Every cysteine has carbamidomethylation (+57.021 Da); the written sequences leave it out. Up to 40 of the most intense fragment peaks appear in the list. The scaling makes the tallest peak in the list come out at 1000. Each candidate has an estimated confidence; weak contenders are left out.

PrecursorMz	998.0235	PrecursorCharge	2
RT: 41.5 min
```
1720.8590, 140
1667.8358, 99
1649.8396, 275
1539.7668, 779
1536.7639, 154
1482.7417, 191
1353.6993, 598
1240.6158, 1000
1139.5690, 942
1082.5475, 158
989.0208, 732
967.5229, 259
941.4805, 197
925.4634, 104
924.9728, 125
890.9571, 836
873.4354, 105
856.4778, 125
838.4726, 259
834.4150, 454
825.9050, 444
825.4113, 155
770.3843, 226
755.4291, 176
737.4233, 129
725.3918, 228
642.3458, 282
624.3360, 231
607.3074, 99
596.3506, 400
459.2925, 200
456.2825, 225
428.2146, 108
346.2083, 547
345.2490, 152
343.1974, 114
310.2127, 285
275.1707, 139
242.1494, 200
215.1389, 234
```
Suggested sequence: LTLQGELTGDELEHIAQK
Est. probability: 99%
Mass error: +0.2 ppm | Share of listed intensity explained: 94% | Bond coverage: 17 of 17 | Precursor neutral mass: 1994.032 Da
Ions assigned: 215.1389 is b(2) | 242.1494 is internal LQ | 275.1707 is y(2) | 310.2127 is b(3)-H2O | 343.1974 is internal TLQ | 346.2083 is y(3) | 428.2146 is internal LQGE | 456.2825 is b(4) | 459.2925 is y(4) | 596.3506 is y(5) | 624.3360 is b(6)-H2O | 642.3458 is b(6) | 725.3918 is y(6) | 737.4233 is b(7)-H2O | 755.4291 is b(7) | 770.3843 is y(14)^2 | 825.9050 is y(15)-NH3^2 | 834.4150 is y(15)^2 | 838.4726 is y(7) | 856.4778 is b(8) | 890.9571 is y(16)^2 | 924.9728 is b(17)^2 | 941.4805 is y(17)^2 | 967.5229 is y(8) | 989.0208 is p-H2O^2 | 1082.5475 is y(9) | 1139.5690 is y(10) | 1240.6158 is y(11) | 1353.6993 is y(12) | 1482.7417 is y(13) | 1536.7639 is b(14) | 1539.7668 is y(14) | 1649.8396 is b(15) | 1667.8358 is y(15)

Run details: Recorded for this sample: run type: standard. Fragmented using HCD. Material: synthetic peptides.